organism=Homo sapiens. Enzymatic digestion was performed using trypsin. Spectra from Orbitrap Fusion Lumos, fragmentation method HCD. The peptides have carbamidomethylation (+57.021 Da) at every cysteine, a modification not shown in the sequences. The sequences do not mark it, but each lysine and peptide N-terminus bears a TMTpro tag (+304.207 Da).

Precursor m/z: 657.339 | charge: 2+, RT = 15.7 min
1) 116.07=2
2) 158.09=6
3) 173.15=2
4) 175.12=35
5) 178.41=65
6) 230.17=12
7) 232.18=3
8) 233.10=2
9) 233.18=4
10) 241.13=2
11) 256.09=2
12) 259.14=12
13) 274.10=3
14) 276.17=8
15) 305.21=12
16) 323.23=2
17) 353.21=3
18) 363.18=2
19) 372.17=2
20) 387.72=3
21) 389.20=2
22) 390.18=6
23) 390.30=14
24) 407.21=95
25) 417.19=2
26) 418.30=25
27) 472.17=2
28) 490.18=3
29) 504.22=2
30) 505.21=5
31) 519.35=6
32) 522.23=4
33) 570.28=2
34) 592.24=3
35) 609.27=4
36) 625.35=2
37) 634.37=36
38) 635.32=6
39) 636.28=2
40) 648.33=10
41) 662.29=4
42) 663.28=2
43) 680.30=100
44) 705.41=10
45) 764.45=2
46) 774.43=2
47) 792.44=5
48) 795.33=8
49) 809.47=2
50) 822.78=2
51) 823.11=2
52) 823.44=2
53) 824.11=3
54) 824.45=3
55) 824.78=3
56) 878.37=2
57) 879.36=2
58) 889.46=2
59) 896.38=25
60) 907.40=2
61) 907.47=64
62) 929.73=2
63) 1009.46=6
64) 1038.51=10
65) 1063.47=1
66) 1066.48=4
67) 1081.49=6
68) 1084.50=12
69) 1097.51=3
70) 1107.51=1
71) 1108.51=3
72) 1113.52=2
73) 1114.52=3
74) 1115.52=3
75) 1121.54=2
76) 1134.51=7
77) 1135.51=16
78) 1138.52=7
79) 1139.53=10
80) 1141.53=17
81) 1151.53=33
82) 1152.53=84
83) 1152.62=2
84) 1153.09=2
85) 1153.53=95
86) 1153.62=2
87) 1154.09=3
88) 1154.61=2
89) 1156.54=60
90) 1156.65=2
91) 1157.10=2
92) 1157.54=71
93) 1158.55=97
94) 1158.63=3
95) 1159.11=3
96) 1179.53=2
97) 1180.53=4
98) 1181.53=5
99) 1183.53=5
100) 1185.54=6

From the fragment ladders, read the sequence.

The precursor ion (m/z 657.339, charge 2+) has a neutral mass of 1312.663 Da.

y series | from C-terminus | start H2O + H+ (19.018):
y1 175.12: +156.10 = R
y2 276.17: +101.05 = T
y3 407.21: +131.04 = M
y4 522.23: +115.02 = D
y5 609.27: +87.04 = S
y6 680.30: +71.03 = A
y7 795.33: +115.03 = D
y8 896.38: +101.05 = T
From the last y ion to the whole peptide (MH+): 417.29 = L/I with the terminal +304.21

Start at 1.007 (a proton) and follow the b series from the N-terminus:
b1 418.30: +417.29 = L/I with the terminal +304.21
b2 519.35: +101.05 = T
b3 634.37: +115.02 = D
b4 705.41: +71.04 = A
b5 792.44: +87.03 = S
b6 907.47: +115.03 = D
b7 1038.51: +131.04 = M
Spacing between the final b ion and MH+ minus water: 257.15 = a mass that would fit R + T

The matching sequence is ITDASDMTR, which has a calculated mass of 1312.662 Da. Caveat: nothing in these steps tells L from I.

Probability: 0.99
Fragment ions: {"y1-NH3": 158.09, "y1": 175.12, "int. MT": 233.10, "int. DAS-H2O": 256.09, "y2-NH3": 259.14, "int. DAS": 274.10, "y2": 276.17, "tag ion": 305.21, "y3-H2O": 389.20, "y3-NH3": 390.18, "a1": 390.30, "y3": 407.21, "b1": 418.30, "y4-H2O": 504.22, "y4-NH3": 505.21, "b2": 519.35, "y4": 522.23, "y5-NH3": 592.24, "y5": 609.27, "b3": 634.37, "prec-H2O++": 648.33, "y6-H2O": 662.29, "y6-NH3": 663.28, "y6": 680.30, "b4": 705.41, "a5": 764.45, "b5-H2O": 774.43, "b5": 792.44, "y7": 795.33, "y8-H2O": 878.37, "y8-NH3": 879.36, "b6-H2O": 889.46, "y8": 896.38, "b6": 907.47, "b7": 1038.51, "b8-H2O": 1121.54}